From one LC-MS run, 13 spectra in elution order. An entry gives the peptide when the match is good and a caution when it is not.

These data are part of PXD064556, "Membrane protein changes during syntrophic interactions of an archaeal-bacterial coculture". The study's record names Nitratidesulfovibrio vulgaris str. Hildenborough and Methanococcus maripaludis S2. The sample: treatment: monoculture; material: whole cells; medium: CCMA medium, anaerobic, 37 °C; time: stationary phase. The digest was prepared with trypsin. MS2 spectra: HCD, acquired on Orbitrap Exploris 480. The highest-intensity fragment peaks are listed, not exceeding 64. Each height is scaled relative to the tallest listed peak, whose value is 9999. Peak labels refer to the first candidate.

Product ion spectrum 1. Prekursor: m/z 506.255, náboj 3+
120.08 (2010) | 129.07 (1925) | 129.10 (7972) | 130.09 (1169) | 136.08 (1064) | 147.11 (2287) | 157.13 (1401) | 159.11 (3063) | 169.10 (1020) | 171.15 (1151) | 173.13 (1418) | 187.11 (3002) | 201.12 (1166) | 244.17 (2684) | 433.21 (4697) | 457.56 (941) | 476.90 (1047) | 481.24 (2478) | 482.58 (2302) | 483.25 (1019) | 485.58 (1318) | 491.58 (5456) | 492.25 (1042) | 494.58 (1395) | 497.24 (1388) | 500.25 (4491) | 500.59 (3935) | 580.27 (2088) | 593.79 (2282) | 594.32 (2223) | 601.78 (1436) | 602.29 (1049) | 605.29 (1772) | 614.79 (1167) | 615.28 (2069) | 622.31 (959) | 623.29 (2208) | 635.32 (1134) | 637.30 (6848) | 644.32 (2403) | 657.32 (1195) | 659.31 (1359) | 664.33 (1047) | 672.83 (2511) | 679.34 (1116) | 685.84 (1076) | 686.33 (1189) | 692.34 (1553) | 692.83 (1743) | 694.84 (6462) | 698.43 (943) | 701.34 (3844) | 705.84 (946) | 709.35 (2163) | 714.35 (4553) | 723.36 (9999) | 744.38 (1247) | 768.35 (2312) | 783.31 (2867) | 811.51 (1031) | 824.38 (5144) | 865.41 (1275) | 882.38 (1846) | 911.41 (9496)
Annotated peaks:
129.07	b2
129.10	y1-H2O
130.09	y1-NH3
147.11	y1
244.17	y2
433.21	y7 2+
481.24	y8-NH3 2+
482.58	y13 3+
500.25	precursor-H2O 3+
580.27	b11 2+
593.79	y10 2+
635.32	y11-H2O 2+
637.30	b12 2+
644.32	y11 2+
685.84	y12-H2O 2+
686.33	y12-NH3 2+
694.84	y12 2+
714.35	y13-H2O 2+
723.36	y13 2+
865.41	y7
Best candidate: AGTTHALLIENNPK and a calcium ion in place of two protons (+37.947 Da), position not fixed by the fragments
Probability: 90%
Protein match: Large ribosomal subunit protein uL3 (rpl3, Q6LX10)

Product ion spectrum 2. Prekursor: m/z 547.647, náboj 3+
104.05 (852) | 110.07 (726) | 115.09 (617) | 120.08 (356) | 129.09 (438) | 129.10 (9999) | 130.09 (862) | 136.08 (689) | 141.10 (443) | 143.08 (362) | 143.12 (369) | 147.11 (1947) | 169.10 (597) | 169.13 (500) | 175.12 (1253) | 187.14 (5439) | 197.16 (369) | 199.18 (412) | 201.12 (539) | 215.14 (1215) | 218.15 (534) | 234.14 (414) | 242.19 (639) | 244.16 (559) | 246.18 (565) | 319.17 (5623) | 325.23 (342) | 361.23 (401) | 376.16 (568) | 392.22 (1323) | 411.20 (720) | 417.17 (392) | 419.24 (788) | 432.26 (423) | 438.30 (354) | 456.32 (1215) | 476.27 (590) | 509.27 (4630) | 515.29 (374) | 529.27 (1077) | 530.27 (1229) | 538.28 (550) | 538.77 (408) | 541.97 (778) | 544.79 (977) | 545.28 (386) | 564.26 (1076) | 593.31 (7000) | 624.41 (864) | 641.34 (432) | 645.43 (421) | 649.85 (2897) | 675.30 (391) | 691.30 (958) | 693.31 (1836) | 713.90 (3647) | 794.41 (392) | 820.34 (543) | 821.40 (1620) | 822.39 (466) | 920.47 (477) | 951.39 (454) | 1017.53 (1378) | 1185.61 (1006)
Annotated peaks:
129.10	y1-H2O
130.09	y1-NH3
141.10	int PA-CO
147.11	y1
169.10	int PA
187.14	a2
201.12	y2-NH3
215.14	b2
218.15	y2
242.19	int IK
325.23	b3-H2O
361.23	b7 2+
392.22	y4
411.20	y8 2+
438.30	b4-H2O
456.32	b4
476.27	y14 3+
509.27	y10 2+
541.97	precursor-NH3 3+
544.79	y11 2+
564.26	y6
593.31	y12 2+
624.41	b6
641.34	y13-NH3 2+
649.85	y13 2+
675.30	y7-H2O
693.31	y7
713.90	y14 2+
821.40	y8
920.47	y9
1017.53	y10
1185.61	y12
Best candidate: TIKLPAPVKEGN[Deamidated]SSAK
Probability: 98%
Mods: deamidation on N12 | Protein match: Heat shock protein Hsp20 (hsp20, Q6LZE5)

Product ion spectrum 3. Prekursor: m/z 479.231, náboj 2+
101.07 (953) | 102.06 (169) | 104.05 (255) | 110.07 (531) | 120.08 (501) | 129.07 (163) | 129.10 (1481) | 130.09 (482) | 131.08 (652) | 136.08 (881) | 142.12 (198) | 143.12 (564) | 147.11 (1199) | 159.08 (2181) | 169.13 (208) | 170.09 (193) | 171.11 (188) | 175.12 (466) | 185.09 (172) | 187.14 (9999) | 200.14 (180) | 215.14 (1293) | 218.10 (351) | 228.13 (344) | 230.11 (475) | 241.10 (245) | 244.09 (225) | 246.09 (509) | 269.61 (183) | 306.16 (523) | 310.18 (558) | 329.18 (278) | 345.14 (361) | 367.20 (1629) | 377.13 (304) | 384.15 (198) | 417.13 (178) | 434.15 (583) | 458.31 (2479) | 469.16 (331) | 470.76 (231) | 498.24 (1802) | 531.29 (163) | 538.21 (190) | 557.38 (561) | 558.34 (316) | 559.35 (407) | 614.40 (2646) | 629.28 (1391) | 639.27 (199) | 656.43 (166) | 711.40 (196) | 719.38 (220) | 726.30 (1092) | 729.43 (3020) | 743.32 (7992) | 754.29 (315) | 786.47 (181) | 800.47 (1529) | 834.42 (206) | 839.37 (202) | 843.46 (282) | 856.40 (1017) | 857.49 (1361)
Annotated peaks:
104.05	M immonium
129.10	y1-H2O
130.09	y1-NH3
136.08	Y immonium
147.11	y1
187.14	a2
200.14	int LN-CO
215.14	b2
218.10	int NM-CO
228.13	int LN
246.09	int NM
310.18	y2
329.18	b3
367.20	y3
377.13	int NMM
434.15	int NMMG
498.24	y4
629.28	y5
726.30	y6-NH3
743.32	y6
839.37	y7-NH3
856.40	y7
Best candidate: TLNMMGYK
Probability: 99%
Mods: none | Protein match: Iron-sulfur cluster carrier protein (MMP0704, Q6LZC5)

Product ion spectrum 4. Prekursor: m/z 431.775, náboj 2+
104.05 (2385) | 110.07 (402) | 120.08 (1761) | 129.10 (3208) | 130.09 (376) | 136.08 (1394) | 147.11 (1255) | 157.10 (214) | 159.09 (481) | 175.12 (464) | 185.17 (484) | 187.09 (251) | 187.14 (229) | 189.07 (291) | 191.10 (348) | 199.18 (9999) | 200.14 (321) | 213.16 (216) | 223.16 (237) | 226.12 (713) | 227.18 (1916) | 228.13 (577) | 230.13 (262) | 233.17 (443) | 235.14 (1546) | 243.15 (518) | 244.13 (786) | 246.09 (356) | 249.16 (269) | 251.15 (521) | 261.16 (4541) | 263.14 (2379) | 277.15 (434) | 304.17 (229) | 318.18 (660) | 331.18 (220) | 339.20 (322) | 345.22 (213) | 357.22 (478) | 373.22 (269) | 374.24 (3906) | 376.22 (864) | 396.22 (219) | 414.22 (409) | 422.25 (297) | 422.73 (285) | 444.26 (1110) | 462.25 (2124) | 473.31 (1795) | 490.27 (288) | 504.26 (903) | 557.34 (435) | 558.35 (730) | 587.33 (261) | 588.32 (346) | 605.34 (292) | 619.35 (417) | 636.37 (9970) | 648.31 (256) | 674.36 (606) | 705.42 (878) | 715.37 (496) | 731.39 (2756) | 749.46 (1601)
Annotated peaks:
129.10	y1-H2O
130.09	y1-NH3
136.08	Y immonium
147.11	y1
185.17	int VI-CO
199.18	a2
200.14	int IN-CO
213.16	int VI
227.18	b2
228.13	int IN
235.14	int YV-CO
243.15	y2-H2O
244.13	y2-NH3
249.16	int IY-CO
261.16	y2
263.14	int YV
277.15	int IY
357.22	y3-NH3
374.24	y3
376.22	int IYV
473.31	y4
490.27	int YVIN
619.35	y5-NH3
636.37	y5
749.46	y6
Best candidate: LIYVINK
Probability: 85%
Alternatives: ILYVLNK (prob. 10%)
The I/L forms fit the peaks equally well.
Mods: none | Protein match: Solute-binding protein/glutamate receptor:ATP/GTP-binding site motif A (P-loop):GTP-binding protein, HSR1-related:GTP-binding (MMP1334, Q6LXL6)

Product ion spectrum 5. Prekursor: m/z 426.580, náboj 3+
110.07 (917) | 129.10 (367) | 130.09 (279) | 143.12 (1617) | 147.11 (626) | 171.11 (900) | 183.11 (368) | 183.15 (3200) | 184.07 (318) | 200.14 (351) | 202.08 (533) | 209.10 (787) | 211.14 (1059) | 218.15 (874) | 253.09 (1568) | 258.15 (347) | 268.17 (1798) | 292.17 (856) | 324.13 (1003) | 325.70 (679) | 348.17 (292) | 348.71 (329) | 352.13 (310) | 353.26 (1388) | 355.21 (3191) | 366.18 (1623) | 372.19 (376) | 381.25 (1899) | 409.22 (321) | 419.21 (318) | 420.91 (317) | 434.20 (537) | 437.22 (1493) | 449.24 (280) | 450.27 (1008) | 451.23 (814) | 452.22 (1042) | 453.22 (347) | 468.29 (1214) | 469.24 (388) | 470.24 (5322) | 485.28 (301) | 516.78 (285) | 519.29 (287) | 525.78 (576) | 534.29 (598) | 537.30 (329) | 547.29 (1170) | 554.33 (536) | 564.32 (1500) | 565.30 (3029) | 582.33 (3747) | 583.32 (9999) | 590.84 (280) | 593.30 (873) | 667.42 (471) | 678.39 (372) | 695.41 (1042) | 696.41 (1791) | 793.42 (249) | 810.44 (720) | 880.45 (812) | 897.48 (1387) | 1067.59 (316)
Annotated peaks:
110.07	H immonium
129.10	y1-H2O
130.09	y1-NH3
143.12	int LG-CO
147.11	y1
171.11	int LG
183.15	a2
184.07	int SN-H2O
200.14	y2-H2O
202.08	int SN
209.10	int HA
211.14	b2
218.15	y2
253.09	int DH
258.15	int GLS
268.17	b3
292.17	y5 2+
324.13	int DHA
348.71	y6 2+
353.26	a4
355.21	y3
366.18	int LDH
372.19	int GLSN
381.25	b4
420.91	precursor-NH3 3+
437.22	int LDHA
449.24	y8 2+
450.27	b5-H2O
452.22	y4-H2O
468.29	b5
470.24	y4
525.78	y10-NH3 2+
534.29	y10 2+
554.33	a6
564.32	b6-H2O
565.30	b6-NH3
582.33	b6
583.32	y5
590.84	y11 2+
667.42	a7
678.39	b7-NH3
695.41	b7
696.41	y6
793.42	y7-NH3
810.44	y7
880.45	y8-NH3
897.48	y8
1067.59	y10
Best candidate: PLGLSNILDHAK
Probability: 99%
Mods: none | Protein match: Hydroxymethylglutaryl-CoA synthase (MMP1211, Q6LXY3)

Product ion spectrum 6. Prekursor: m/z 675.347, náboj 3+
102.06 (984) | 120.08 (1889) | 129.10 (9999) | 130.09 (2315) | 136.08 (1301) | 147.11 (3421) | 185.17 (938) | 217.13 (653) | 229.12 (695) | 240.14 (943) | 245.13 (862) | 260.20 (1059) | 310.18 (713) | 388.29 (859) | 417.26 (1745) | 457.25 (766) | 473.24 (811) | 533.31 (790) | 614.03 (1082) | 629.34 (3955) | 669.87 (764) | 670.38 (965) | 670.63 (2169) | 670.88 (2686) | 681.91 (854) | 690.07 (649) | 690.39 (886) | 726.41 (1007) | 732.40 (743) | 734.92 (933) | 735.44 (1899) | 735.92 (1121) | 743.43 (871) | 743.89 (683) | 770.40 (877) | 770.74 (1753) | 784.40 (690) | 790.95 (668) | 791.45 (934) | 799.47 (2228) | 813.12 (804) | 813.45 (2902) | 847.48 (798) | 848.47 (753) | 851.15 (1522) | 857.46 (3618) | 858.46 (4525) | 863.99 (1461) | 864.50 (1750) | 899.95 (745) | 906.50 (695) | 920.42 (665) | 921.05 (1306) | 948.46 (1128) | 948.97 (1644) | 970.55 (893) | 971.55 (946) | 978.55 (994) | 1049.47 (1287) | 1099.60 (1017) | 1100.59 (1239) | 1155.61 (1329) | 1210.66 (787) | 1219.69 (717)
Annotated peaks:
102.06	E immonium
120.08	F immonium
129.10	y1-H2O
130.09	y1-NH3
136.08	Y immonium
147.11	y1
310.18	y2
457.25	y3
784.40	b13 2+
847.48	b7
899.95	y14 2+
920.42	y7
948.46	y15 2+
948.97	y15 2+ M+1
1049.47	y8
Best candidate: KPFLDVFKEANYDFYK
Probability: 99%
Mods: none | Protein match: Methenyltetrahydromethanopterin cyclohydrolase (mch, Q6LY02)

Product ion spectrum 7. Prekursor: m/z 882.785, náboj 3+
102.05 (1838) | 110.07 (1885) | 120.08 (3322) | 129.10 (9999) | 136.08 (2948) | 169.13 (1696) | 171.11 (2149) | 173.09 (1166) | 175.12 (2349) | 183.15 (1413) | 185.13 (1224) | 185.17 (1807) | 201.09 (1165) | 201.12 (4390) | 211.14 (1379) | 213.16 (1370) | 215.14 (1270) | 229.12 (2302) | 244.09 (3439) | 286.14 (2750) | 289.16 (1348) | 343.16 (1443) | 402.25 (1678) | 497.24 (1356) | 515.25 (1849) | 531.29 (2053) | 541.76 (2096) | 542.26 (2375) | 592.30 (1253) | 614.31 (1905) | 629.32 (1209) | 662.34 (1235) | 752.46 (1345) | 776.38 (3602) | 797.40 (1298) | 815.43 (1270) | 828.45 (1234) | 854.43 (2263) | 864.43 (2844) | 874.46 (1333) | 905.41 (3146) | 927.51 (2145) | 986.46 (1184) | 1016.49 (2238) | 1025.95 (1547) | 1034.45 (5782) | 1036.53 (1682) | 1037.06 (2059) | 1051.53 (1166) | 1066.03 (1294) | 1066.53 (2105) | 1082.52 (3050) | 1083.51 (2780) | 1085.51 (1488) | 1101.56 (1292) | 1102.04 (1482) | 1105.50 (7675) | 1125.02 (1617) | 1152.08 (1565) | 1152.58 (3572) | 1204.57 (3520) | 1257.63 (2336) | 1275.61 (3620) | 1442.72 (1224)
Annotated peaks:
102.05	E immonium
175.12	y1
244.09	b3
286.14	int GEV
289.16	y2
343.16	b4
402.25	y3
497.24	b6-H2O
515.25	b6
531.29	y4
614.31	b7
629.32	b13 2+
662.34	y5
776.38	y6
905.41	y7
1016.49	y18 2+
1034.45	y8
1066.03	y19 2+
1066.53	y19 2+ M+1
1101.56	y20 2+
1105.50	y9
1152.08	y21 2+
1152.58	y21 2+ M+1
1204.57	y10
1257.63	b13
1275.61	y11
1442.72	y13-NH3
Best candidate: GGEVTAVDLSEKALAVAEENMELNR as its M+1 isotope
Probability: 99%
Mods: none | Protein match: Methyltransferase related protein (MMP1307, Q6LXP2)

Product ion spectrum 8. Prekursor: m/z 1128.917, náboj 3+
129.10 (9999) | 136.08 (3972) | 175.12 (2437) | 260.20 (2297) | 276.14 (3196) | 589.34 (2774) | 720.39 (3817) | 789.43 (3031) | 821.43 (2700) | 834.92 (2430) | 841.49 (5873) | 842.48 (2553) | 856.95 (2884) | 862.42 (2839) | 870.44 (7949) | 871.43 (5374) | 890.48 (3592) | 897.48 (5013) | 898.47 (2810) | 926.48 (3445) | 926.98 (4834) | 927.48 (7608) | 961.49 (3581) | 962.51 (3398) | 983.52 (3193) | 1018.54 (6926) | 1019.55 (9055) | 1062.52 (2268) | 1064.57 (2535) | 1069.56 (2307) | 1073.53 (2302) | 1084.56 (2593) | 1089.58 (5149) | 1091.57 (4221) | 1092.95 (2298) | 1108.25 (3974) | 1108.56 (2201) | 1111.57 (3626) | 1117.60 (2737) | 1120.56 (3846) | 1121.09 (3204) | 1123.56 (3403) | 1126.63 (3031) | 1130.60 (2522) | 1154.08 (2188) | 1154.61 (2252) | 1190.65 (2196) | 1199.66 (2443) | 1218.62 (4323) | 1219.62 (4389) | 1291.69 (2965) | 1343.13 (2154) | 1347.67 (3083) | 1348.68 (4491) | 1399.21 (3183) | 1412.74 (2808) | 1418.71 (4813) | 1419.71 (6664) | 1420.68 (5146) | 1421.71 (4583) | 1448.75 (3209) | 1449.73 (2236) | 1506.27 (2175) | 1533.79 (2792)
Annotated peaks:
175.12	y1
789.43	y7
834.92	b15 2+
870.44	b16 2+
890.48	y8
926.98	b17 2+
927.48	b17 2+ M+1
983.52	b18 2+
1018.54	y10
1019.55	y10 M+1
1089.58	y11
1218.62	y12
1219.62	y12 M+1
1347.67	y13
1348.68	y13 M+1
1418.71	y14
1419.71	y14 M+1
1448.75	b28 2+
Best candidate: MVKHGVVMDVTN[Deamidated]VEQALIAEEAGATAVMALER as its M+1 isotope
Probability: 70%
Alternatives: MVKHGVVMDVTNVEQ[Deamidated]ALIAEEAGATAVMALER as its M+1 isotope (prob. 15%)
Protein match: Pyridoxal 5'-phosphate synthase subunit PdxS (pdxS, Q6M115)

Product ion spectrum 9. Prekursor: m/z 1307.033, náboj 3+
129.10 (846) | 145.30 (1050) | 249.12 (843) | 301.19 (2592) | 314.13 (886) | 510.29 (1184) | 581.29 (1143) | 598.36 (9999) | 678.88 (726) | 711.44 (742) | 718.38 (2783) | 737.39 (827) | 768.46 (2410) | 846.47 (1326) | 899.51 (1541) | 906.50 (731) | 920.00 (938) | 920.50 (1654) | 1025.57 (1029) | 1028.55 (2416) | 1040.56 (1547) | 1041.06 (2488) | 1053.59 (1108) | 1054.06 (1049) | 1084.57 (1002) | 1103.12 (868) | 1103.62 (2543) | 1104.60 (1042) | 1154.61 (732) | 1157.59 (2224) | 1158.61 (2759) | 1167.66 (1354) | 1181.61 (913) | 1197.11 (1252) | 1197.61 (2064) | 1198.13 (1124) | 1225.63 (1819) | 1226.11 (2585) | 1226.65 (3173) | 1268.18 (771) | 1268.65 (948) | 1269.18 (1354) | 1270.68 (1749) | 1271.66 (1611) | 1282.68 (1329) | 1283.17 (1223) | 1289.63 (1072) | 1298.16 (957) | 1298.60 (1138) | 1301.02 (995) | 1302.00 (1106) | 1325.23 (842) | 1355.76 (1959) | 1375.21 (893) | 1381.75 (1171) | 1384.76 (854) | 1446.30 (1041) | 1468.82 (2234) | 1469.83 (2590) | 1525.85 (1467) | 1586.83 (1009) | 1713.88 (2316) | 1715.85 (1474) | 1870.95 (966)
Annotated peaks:
129.10	y1-H2O
249.12	a2
301.19	y3
314.13	int PES
510.29	int PEIAV
581.29	int PESPLG
598.36	y6
711.44	y7
718.38	b6
768.46	y8
846.47	b7
899.51	y9
920.00	b17 2+
920.50	b17 2+ M+1
1028.55	y10
1040.56	y21 2+
1041.06	y21 2+ M+1
1053.59	b20 2+
1103.12	b21 2+
1103.62	b21 2+ M+1
1157.59	y11
1167.66	b10-H2O
1197.11	y24 2+
1197.61	y24 2+ M+1
1225.63	y25 2+
1268.18	b25 2+
1270.68	y12
1301.02	precursor-NH3 3+
1355.76	b12
1525.85	b14
1713.88	y17
Best candidate: EFAEKIKPEIAVIGPESPLGVGASDLLEEMGIPTVGPK as its M+1 isotope
Probability: 90%
Mods: none | Protein match: Phosphoribosylamine--glycine ligase (purD, Q6M079)

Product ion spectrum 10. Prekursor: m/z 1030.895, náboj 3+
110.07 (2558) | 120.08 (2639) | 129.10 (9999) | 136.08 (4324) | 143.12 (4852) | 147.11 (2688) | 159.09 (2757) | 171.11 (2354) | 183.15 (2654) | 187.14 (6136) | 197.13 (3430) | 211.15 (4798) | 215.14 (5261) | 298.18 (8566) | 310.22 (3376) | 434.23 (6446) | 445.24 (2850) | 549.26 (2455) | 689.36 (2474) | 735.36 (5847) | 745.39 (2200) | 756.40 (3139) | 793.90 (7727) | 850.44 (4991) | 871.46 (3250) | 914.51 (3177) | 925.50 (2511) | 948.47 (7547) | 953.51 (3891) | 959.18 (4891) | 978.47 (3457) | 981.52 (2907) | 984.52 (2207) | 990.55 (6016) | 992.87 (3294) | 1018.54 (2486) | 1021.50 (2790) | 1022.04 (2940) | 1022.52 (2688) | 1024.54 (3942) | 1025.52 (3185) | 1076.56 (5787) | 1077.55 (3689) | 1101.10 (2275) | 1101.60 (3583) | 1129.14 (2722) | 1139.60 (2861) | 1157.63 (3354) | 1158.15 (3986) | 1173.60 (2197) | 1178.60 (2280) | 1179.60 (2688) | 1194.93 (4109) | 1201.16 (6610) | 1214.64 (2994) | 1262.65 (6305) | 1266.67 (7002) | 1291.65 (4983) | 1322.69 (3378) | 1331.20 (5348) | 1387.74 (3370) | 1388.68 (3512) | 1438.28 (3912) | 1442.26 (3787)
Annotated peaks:
129.10	y1-H2O
147.11	y1
159.09	W immonium
187.14	a2
197.13	b2-H2O
215.14	b2
298.18	b3-H2O
434.23	y4
549.26	y5
689.36	b6
735.36	y7
745.39	y13 2+
871.46	b8-H2O
914.51	b16 2+
925.50	y24 3+
948.47	y9
959.18	y25 3+
992.87	y26 3+
1076.56	y10
1101.10	y19 2+
1101.60	y19 2+ M+1
1157.63	y20 2+
1201.16	y21 2+
1262.65	y11
1266.67	y22 2+
1322.69	y23-NH3 2+
1331.20	y23 2+
1387.74	y24 2+
1438.28	y25 2+
Best candidate: LTTLEMSLDKLILENLWKNVSVDGTEK as its M+1 isotope
Probability: 99%
Mods: none | Protein match: A-type ATP synthase subunit C (atpC, Q6LYE9)

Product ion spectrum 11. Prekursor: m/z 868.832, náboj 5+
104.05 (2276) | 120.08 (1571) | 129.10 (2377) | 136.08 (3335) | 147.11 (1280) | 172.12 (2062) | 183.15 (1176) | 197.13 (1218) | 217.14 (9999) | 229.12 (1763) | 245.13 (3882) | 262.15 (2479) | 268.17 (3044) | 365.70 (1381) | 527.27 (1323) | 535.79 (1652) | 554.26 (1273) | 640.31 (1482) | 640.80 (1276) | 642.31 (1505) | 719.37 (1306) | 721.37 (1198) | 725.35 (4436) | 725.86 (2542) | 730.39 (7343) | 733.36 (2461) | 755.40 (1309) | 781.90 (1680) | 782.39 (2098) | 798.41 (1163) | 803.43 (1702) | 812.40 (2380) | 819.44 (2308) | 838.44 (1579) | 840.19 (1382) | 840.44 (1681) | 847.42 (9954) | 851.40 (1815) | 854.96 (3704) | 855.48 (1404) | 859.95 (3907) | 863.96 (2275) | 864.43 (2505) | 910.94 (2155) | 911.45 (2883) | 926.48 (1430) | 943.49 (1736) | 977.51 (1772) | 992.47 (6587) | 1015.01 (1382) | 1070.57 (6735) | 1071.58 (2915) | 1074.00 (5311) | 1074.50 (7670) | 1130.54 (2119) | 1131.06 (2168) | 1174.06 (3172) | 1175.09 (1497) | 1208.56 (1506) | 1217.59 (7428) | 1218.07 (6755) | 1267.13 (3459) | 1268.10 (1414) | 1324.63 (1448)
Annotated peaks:
104.05	M immonium
136.08	Y immonium
217.14	a2
229.12	int ID
245.13	b2
262.15	y2
365.70	y6 2+
527.27	y9-NH3 2+
535.79	y9 2+
554.26	b12 2+
730.39	y6
733.36	b16 2+
847.42	b18 2+
910.94	y15 2+
992.47	y16 2+
1070.57	y9
1074.00	y17 2+
1074.50	y17 2+ M+1
1130.54	y18 2+
1174.06	y19 2+
1208.56	y20-H2O 2+
1217.59	y20 2+
1267.13	y21 2+
Best candidate: MIGLAESGHPGGSLSAIDIVSSLYYNIMNYDPKDPKQDSR as its M+1 isotope
Probability: 90%
Mods: none | Protein match: Transketolase, N terminal half (MMP1115, Q6LY76)

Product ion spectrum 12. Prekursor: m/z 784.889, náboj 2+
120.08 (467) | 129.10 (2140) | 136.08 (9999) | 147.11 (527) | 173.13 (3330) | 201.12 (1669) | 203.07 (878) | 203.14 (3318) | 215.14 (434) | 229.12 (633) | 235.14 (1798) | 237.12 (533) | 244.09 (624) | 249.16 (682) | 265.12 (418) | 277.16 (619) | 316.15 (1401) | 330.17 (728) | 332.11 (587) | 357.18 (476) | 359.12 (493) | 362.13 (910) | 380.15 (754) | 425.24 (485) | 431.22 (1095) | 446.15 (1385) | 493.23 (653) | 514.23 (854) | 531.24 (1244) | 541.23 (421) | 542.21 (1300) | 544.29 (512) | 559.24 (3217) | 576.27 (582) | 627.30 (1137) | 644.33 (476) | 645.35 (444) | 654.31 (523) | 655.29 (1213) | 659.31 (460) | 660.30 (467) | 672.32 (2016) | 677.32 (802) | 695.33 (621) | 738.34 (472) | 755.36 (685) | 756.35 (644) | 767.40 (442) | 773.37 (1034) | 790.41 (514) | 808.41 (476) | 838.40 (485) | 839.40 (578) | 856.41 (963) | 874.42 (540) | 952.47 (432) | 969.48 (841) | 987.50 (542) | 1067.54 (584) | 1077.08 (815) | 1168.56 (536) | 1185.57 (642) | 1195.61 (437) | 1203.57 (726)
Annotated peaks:
136.08	Y immonium
201.12	int LD-CO
203.07	b2
203.14	y2
215.14	int LT
229.12	int LD
237.12	int TY-CO
244.09	int EN
249.16	int YL-CO
265.12	int TY
277.16	int YL
330.17	int TLD
332.11	b3
357.18	int ENL
359.12	int DEN
362.13	int DTY-H2O
380.15	int DTY
431.22	int TTLD
446.15	b4
493.23	int LDTY
531.24	a5
541.23	b5-H2O
542.21	b5-NH3
559.24	b5
644.33	a6
654.31	b6-H2O
655.29	b6-NH3
672.32	b6
755.36	b7-H2O
756.35	b7-NH3
773.37	b7
856.41	b8-H2O
874.42	b8
969.48	b9-H2O
987.50	b9
1185.57	b11-H2O
1203.57	b11
Best candidate: SDENLLTTLDTYLA
Probability: 99%
Mods: none | Protein match: Small ribosomal subunit protein uS2 (rps2, Q6LZG2)

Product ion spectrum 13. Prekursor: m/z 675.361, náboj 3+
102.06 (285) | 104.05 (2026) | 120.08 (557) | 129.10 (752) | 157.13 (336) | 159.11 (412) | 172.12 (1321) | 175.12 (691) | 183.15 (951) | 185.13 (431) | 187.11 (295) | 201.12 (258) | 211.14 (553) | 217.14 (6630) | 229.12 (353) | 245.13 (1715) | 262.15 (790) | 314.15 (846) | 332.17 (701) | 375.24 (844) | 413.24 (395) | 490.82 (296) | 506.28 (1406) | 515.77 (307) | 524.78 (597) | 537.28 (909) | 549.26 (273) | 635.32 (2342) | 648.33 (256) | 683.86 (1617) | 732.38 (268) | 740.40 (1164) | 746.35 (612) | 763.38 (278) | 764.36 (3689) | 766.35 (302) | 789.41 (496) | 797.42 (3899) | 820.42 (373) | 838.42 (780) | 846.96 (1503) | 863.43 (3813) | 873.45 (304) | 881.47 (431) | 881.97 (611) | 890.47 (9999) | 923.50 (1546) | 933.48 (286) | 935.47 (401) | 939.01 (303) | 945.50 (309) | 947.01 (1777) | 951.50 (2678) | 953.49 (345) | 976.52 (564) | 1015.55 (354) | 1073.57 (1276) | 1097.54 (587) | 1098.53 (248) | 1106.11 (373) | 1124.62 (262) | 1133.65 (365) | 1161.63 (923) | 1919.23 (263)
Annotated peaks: none made
Best candidate: none found